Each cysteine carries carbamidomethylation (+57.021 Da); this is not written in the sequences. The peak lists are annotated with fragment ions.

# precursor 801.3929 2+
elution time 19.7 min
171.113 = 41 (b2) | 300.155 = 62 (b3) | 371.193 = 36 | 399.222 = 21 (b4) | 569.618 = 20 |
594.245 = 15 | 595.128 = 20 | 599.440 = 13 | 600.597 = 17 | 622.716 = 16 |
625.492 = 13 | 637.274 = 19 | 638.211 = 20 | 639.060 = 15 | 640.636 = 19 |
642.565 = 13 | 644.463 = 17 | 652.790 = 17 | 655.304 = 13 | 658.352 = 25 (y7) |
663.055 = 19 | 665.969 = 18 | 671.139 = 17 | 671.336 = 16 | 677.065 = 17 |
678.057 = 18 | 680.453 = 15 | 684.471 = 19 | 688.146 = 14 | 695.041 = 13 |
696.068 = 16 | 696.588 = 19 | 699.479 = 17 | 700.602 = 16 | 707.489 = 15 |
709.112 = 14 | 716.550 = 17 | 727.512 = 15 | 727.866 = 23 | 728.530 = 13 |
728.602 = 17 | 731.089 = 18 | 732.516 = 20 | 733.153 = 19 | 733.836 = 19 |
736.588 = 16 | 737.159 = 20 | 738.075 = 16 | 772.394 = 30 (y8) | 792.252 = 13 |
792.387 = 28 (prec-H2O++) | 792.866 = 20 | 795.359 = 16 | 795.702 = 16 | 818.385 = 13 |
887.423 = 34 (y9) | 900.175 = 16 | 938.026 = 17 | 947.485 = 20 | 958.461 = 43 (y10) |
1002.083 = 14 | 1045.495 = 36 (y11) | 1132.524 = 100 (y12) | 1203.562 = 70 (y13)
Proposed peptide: AVEVASSADNPSANAAK
ID confidence: 99%
Modifications: none
Elemental formula: C65H108N20O27
Share of listed intensity explained: 35%
Bond coverage: 9 of 16
Observed mass: 1600.771 Da

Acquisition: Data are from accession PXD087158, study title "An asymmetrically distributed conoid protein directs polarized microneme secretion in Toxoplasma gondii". The sample analysed here came from Toxoplasma gondii ME49. Biotinylated proteins enriched on streptavidin magnetic beads, separated by SDS-PAGE, in-gel reduced, alkylated and trypsin-digested; peptides analysed by LC-MS/MS on Orbitrap Astral and Orbitrap Eclipse. Recorded for this sample: extract: streptavidin enrichment of biotinylated proteins, in-gel tryptic digest. The proteins were cleaved with trypsin.